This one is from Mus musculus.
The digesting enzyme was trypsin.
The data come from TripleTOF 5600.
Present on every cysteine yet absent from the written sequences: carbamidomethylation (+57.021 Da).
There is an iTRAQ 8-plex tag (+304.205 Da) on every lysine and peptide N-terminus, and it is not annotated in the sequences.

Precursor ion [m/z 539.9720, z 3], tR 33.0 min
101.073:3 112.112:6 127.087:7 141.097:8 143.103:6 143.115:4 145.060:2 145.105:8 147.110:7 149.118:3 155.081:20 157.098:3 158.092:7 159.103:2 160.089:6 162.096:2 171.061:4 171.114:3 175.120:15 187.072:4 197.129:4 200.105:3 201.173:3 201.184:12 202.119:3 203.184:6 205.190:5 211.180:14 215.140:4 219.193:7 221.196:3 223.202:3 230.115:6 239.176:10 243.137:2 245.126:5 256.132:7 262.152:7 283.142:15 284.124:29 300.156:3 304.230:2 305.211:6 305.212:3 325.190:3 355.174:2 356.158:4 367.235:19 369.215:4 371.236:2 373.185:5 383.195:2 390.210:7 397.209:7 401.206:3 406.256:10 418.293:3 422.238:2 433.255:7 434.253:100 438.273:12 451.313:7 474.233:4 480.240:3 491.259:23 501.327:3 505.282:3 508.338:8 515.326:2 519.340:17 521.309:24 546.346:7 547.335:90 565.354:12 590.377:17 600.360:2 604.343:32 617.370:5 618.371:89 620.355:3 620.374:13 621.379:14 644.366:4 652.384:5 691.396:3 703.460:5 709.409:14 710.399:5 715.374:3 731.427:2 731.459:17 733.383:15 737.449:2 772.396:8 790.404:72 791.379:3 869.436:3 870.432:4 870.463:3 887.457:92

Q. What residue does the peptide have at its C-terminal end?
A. It is arginine (R).

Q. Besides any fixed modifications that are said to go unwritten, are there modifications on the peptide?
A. Modifications to report: none.

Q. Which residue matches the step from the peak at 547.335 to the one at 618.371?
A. The interval measures 71.036 and matches alanine (A), residue mass 71.037.

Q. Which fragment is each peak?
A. 175.12 y1 +R, 262.15 y2 +S, 390.21 y3 +Q, 491.26 y4 +T, 604.34 y5 +L, 733.38 y6 +E, 790.40 y7 +G, 887.46 y8 +P, 434.25 b1 +E, 547.34 b2 +L, 618.37 b3 +A, 731.46 b4 +L, 158.09 y1-NH3, 245.13 y2-NH3, 373.19 y3-NH3, 474.23 y4-NH3, 715.37 y6-H2O, 772.40 y7-H2O, 869.44 y8-H2O, 870.43 y8-NH3, 600.36 b3-H2O, 406.26 a1, 519.34 a2, 590.38 a3, 703.46 a4, 127.09 int PG-CO, 155.08 int PG, 187.07 int GE, 197.13 int LT-H2O, 202.12 int TQ-CO, 215.14 int LT, 230.12 int TQ, 284.12 int PGE, 300.16 int GEL, 397.21 int LPGE, 305.21 cleaved tag

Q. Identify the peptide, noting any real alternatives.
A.
  ELALPGELTQSR, very strong, 99%